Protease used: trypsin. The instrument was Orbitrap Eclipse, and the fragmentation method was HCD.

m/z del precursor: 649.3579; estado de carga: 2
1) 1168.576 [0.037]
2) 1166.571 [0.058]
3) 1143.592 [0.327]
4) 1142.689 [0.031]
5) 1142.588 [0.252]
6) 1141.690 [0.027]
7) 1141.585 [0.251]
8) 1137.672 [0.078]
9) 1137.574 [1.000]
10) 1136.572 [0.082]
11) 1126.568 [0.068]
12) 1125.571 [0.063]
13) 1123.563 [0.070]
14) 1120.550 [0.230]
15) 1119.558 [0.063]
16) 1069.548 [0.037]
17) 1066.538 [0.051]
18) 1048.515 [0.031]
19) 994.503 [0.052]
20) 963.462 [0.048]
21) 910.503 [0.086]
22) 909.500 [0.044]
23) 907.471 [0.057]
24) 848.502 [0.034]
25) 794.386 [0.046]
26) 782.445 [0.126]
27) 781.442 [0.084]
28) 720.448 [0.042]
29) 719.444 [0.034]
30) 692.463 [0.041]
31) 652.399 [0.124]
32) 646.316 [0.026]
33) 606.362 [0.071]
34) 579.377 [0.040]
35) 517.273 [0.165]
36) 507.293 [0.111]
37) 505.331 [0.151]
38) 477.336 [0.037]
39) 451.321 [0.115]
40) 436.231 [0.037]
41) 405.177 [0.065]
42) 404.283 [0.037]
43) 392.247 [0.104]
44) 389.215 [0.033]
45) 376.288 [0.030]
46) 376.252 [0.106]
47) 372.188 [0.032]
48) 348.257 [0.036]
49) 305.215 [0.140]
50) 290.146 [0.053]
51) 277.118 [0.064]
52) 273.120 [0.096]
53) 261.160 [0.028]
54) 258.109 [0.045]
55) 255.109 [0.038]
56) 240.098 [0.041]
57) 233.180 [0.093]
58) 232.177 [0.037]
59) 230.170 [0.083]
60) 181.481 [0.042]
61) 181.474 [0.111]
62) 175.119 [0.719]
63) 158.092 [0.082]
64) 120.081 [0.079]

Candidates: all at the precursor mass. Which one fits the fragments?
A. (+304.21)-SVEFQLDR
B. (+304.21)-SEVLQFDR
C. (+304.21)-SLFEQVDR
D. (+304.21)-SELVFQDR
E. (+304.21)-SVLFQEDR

C: (+304.21)-SLFEQVDR. How many b and y ions does each candidate match? 3 for A, 4 for B, 10 for C, 4 for D and 3 for E.

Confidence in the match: firm, 99%
Fragment assignments: 120.081 F immonium | 158.092 y1-NH3 | 175.119 y1 | 273.120 y2-NH3 | 290.146 y2 | 305.215 cleaved tag | 372.188 y3-NH3 | 389.215 y3 | 392.247 b1 | 405.177 internal FEQ | 477.336 a2 | 505.331 b2 | 517.273 y4 | 646.316 y5 | 652.399 b3 | 781.442 b4 | 909.500 b5